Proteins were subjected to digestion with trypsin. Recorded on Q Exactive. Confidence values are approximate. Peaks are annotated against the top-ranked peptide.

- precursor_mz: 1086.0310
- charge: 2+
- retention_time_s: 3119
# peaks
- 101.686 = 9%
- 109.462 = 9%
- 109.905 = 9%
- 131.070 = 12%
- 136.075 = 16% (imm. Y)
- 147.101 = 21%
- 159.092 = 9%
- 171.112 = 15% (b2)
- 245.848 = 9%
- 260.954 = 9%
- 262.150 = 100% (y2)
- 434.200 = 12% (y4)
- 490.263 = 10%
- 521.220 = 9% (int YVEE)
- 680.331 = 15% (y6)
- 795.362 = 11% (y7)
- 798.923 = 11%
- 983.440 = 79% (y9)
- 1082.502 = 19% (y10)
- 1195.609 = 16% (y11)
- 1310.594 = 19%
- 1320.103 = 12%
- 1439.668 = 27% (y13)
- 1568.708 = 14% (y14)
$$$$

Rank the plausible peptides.
GIIGYVEEDLVSTDFVGDSR [high]

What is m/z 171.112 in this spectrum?
You are looking at b2 at m/z 171.112, which corresponds to the first 2 residues (GI), charge 1+.

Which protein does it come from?
Glyceraldehyde-3-phosphate dehydrogenase 1, cytosolic (GAPC1, Q0J8A4), residues 274 to 293 (other genes whose proteins hold it: 1).

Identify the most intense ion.
The ion y2 gives the peak at m/z 262.150; it corresponds to the last 2 residues (SR), charge 1+.

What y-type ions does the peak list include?
y2, y4, y6, y7, y9, y10, y11, y13 and y14.